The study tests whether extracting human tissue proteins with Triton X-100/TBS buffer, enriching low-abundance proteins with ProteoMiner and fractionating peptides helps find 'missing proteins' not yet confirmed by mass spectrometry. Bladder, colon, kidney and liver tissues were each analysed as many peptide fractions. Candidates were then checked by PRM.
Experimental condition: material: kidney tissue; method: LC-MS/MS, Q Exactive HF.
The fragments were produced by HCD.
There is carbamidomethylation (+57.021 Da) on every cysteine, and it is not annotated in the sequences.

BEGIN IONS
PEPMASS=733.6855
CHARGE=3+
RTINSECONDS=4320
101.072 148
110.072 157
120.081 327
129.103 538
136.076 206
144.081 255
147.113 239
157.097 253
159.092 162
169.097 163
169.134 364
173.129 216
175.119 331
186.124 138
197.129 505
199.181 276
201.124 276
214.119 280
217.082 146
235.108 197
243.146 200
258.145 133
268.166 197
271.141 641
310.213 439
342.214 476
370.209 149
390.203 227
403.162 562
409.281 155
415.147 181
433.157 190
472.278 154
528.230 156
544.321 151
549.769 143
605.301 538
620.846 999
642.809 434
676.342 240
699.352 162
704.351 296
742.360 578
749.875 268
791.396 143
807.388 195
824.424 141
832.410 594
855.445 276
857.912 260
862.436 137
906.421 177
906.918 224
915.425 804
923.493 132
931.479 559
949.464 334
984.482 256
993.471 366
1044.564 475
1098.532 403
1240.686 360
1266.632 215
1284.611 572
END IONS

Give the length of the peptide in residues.
21 residues.

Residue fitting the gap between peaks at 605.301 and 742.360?
Here the gap is 137.059, a match for histidine (H) with its residue mass of 137.059.

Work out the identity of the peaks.
y1 175.119, y6 605.301, y7 742.360, y8 855.445, y9 984.482, y10 1098.532, y10^2 549.769, y11 1284.611, y11^2 642.809, y12^2 699.352, y13^2 749.875, y14^2 807.388, y15^2 857.912, y18^2 993.471, b3 214.119, b4 271.141, b5 370.209, y16-18^2 906.421, y16-17^2 906.918, a3 186.124, a4 243.146, a5 342.214, internal-DTDT 433.157, immonium H 110.072, immonium W 159.092

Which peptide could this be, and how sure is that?
GGVGVDTDTIWNELHSSNAAR
Confidence in the match: very strong

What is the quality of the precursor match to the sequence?
Theoretical m/z = 733.6857, thus error = -0.3 ppm.

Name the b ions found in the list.
b3, b4 and b5.

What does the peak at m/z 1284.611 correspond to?
The ion y11 gives the peak at m/z 1284.611; it corresponds to the last 11 residues (WNELHSSNAAR), charge 1+.